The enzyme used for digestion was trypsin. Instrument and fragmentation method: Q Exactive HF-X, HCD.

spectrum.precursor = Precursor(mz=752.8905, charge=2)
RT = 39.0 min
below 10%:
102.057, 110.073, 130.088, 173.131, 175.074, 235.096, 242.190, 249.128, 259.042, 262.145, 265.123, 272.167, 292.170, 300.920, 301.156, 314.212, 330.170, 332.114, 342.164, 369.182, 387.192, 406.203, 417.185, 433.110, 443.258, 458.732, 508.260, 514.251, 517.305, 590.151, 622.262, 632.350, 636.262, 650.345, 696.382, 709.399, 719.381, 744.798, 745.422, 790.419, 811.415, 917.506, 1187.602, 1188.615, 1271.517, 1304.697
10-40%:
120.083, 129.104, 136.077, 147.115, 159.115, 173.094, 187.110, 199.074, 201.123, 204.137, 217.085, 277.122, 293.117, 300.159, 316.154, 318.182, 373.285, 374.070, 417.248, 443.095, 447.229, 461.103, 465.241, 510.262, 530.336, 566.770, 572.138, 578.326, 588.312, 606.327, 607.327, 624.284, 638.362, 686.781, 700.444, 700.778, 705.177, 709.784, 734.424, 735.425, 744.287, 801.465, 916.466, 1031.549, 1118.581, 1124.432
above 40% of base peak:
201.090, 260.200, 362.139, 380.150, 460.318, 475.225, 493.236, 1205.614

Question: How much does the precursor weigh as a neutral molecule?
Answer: The m/z less the proton mass (1.00728), all multiplied by 2, is 1503.766 Da.

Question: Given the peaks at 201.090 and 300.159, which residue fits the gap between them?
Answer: The residue matching the gap of 99.069 is valine (V), residue mass 99.068.

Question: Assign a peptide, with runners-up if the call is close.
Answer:
  AEVSSDDTGIIVNGK (confidence 0.99)

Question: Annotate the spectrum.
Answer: 201.090 -> b2 | 1205.614 -> y12 | 129.104 -> y1-H2O | 318.182 -> y3 | 417.248 -> y4 | 173.094 -> a2 | 530.336 -> y5 | 147.115 -> y1 | 1118.581 -> y11 | 187.110 -> y2-NH3 | 204.137 -> y2 | 300.159 -> b3 | 700.444 -> y7 | 316.154 -> internal EVS | 1031.549 -> y10 | 387.192 -> b4 | 102.057 -> Imm-E | 332.114 -> internal DDT | 1304.697 -> y13 | 272.167 -> a3 | 301.156 -> y3-NH3 | 1188.615 -> b12 isotope | 369.182 -> b4-H2O | 1187.602 -> b12 | 130.088 -> y1-NH3

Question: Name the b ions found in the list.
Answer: b2, b3, b4 and b12.

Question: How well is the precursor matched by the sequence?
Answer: Against the calculated m/z of 752.8781, the error is +16.5 ppm.